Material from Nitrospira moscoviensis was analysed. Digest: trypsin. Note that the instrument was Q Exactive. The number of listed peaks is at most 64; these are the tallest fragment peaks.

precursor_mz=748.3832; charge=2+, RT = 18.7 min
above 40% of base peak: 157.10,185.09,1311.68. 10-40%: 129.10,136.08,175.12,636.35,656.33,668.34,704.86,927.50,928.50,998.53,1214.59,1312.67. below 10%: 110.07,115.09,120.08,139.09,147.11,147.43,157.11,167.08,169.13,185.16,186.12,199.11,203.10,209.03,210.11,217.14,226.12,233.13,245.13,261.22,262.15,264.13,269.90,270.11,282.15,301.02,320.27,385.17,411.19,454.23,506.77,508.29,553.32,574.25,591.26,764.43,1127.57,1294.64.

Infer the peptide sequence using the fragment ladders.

With m/z 748.3832 and charge 2+, the precursor has a neutral mass of 1494.752 Da.

Starting from water plus a proton (19.018), the y series reads from the C-terminus:
y1 175.12: +156.10 = R
y2 262.15: +87.03 = S
y4 508.29: +246.14 = tentatively F + V, order unknown
y5 636.35: +128.06 = Q
y6 764.43: +128.08 = K
y7 927.50: +163.07 = Y
y8 998.53: +71.03 = A
y9 1127.57: +129.04 = E
Taking the last y ion from MH+ leaves 368.19 = a gap (residues unknown)

b ions read from the N-terminal end; the starting point is a proton (1.007):
b2 185.09: +184.08 = tentatively P + S, order unknown
b3 282.15: +97.06 = P

b 282.15 plus y 1127.57 differs from the neutral mass plus two protons by 87.05 = S

That gives [gap 184.08]PSEAYKQ[gap 246.14]SR; these steps do not settle the rest.

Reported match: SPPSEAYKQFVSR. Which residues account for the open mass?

184.08: SP, 184.085 by calculation
246.14: FV, 246.137 by calculation
Total: 1494.747 Da calculated, 1494.752 Da from the precursor.

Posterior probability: 99%
Fragment annotation: 175.12: y(1) | 262.15: y(2) | 508.29: y(4) | 636.35: y(5) | 764.43: y(6) | 927.50: y(7) | 998.53: y(8) | 1127.57: y(9) | 1311.68: y(11) | 656.33: y(11)++ | 704.86: y(12)++ | 185.09: b(2) | 282.15: b(3) | 157.11: y(1)-H2O | 245.13: y(2)-NH3 | 1294.64: y(11)-NH3 | 167.08: b(2)-H2O | 264.13: b(3)-H2O | 157.10: a(2) | 385.17: int(PSEA) | 411.19: int(PPSE) | 120.08: F immonium | 136.08: Y immonium